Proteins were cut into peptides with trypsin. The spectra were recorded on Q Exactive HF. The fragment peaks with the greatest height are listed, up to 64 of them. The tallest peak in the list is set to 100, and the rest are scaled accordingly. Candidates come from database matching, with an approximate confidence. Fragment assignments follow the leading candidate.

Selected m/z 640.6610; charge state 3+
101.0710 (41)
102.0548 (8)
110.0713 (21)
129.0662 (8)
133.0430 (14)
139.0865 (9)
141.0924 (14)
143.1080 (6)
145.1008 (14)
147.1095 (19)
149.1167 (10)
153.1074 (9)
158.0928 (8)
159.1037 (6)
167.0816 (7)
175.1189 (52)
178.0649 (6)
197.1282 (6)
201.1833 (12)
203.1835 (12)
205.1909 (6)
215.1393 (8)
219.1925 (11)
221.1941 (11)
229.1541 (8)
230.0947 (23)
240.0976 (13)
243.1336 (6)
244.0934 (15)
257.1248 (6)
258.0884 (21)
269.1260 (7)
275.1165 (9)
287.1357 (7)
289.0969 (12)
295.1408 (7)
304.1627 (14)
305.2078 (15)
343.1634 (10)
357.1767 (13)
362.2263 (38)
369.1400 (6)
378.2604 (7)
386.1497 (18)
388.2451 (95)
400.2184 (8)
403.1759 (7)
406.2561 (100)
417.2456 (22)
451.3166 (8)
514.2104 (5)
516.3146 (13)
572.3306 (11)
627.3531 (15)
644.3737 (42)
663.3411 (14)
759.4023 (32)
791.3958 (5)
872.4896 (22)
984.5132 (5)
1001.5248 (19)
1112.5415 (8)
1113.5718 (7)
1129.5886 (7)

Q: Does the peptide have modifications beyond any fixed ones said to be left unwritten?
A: Yes, it has an iTRAQ 8-plex tag on the N-terminus and carbamidomethylation on C3.

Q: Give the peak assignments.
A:
175.1189 → y1
304.1627 → y2
417.2456 → y3
516.3146 → y4
644.3737 → y5
759.4023 → y6
872.4896 → y7
1001.5248 → y8
1129.5886 → y9
406.2561 → b1
663.3411 → b3
791.3958 → b4
158.0928 → y1-NH3
287.1357 → y2-NH3
400.2184 → y3-NH3
627.3531 → y5-NH3
984.5132 → y8-NH3
1112.5415 → y9-NH3
378.2604 → a1
343.1634 → internal DQV
357.1767 → internal LDQ
386.1497 → internal PC(+57.02)Q
514.2104 → internal PC(+57.02)QQ
101.0710 → imm(Q)
102.0548 → imm(E)
133.0430 → imm(C(cam))

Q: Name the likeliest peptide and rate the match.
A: (+304.21)-TPC(+57.02)QQELDQVLER
Posterior probability: 0.99
Runners-up: nothing close